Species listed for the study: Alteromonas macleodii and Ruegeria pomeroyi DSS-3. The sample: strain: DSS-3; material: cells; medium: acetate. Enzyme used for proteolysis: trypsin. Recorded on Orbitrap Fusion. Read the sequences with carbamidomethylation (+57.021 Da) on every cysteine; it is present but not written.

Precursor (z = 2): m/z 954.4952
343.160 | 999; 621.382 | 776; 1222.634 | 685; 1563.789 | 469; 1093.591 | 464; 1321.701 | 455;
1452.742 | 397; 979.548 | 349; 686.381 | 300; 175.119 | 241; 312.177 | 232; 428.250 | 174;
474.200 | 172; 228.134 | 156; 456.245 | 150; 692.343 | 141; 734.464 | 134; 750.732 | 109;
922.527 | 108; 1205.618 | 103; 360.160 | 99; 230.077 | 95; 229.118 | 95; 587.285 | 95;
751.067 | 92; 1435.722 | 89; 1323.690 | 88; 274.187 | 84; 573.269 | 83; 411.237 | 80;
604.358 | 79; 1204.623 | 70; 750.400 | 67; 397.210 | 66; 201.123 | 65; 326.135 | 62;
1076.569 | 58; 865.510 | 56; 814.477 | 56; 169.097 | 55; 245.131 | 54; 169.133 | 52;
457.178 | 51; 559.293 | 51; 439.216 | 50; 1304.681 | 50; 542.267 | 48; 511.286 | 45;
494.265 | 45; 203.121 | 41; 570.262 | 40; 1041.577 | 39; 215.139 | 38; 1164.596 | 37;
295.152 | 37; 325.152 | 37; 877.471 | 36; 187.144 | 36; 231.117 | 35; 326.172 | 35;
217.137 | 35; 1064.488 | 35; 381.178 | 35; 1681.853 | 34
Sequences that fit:
1. LNDIMVENGGMIPLVHR, 99%
Monoisotopic mass: 1906.9757 Da | Precursor error: +0.1 ppm | Matched intensity: 75% | Backbone bonds with an ion: 13 of 16 | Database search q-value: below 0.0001 | Protein: Peptide/opine/nickel uptake family ABC transporter, periplasmic substrate-binding protein (SPO2814, Q5LPN4) | Residues: 525-541 | Precursor neutral mass: 1906.976 Da
Peak annotations: y1 175.12, y2 312.18, y5 621.38, y6 734.46, y7 865.51, y8 922.53, y9 979.55, y10 1093.59, y11 1222.63, y12 1321.70, y13 1452.74, b2 228.13, b3 343.16, b4 456.25, b5 587.29, y2-NH3 295.15, y5-NH3 604.36, y10-NH3 1076.57, y11-H2O 1204.62, y11-NH3 1205.62, y12-NH3 1304.68, y13-NH3 1435.72, b3-H2O 325.15, b3-NH3 326.14, b4-NH3 439.22, b5-NH3 570.26, a4 428.25, a5 559.29, internal DI-CO 201.12, internal MV-CO 203.12, internal IM-CO 217.14, internal DI 229.12, internal ND 230.08, internal MV 231.12, internal IM 245.13, internal DIM 360.16, internal NDIM 474.20